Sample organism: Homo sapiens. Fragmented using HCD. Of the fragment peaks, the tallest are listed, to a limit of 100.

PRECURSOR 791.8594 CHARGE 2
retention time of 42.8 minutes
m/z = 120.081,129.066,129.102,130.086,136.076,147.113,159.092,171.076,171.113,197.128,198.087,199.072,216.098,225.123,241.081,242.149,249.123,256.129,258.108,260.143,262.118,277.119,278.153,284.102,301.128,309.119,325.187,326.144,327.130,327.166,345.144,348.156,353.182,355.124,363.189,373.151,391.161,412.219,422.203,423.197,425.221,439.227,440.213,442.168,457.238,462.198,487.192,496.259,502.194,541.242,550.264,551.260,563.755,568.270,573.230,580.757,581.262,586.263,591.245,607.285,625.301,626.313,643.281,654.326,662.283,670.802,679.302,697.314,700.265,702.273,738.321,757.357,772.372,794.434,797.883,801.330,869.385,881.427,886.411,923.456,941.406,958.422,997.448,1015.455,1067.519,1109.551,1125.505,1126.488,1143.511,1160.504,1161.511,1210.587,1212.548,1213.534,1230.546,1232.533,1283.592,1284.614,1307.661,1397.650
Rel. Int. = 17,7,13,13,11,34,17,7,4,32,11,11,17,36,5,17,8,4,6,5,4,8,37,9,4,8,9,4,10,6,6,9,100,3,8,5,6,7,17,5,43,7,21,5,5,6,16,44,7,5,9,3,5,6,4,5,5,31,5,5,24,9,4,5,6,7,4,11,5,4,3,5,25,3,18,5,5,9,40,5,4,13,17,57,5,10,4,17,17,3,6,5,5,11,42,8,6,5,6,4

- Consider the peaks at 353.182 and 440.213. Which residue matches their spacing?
  The gap equals 87.031 and corresponds to serine (S), which has a residue mass of 87.032.

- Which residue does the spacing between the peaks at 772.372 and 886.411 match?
  A residue mass of 114.043, that of asparagine (N), matches the observed gap of 114.039.

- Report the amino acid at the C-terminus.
  K, that is, lysine.

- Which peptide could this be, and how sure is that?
  1. (pyro)-QLQSQENFEAFMK (90%)

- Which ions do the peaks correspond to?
  120.081 Imm-F; 129.102 y1-H2O; 130.086 y1-NH3; 147.113 y1; 197.128 a2; 198.087 int(QS-H2O); 216.098 int(QS); 225.123 b2; 242.149 int(LQ); 249.123 int(FE-CO); 258.108 int(QE); 260.143 y2-H2O; 262.118 int(NF); 277.119 int(FE); 278.153 y2; 325.187 a3; 348.156 int(FEA); 353.182 b3; 373.151 int(ENF-H2O); 391.161 int(ENF); 412.219 a4; 422.203 b4-H2O; 425.221 y3; 440.213 b4; 457.238 int(LQSQ); 462.198 int(NFEA); 496.259 y4; 550.264 b5-H2O; 568.270 b5; 607.285 y5-H2O; 625.301 y5; 670.802 y11-H2O²⁺; 679.302 b6-H2O; 697.314 b6; 772.372 y6; 869.385 y7-NH3; 886.411 y7; 941.406 b8-NH3; 958.422 b8; 997.448 y8-H2O; 1015.455 y8; 1125.505 y9-H2O; 1126.488 y9-NH3; 1143.511 y9; 1230.546 y10
Probably co-isolated: WNTDSVEEFLSEK (2+, m/z 792.36): 301.128 b2; 363.189 y3; 881.427 y7; 1067.519 y9; 1283.592 y11; 1397.650 y12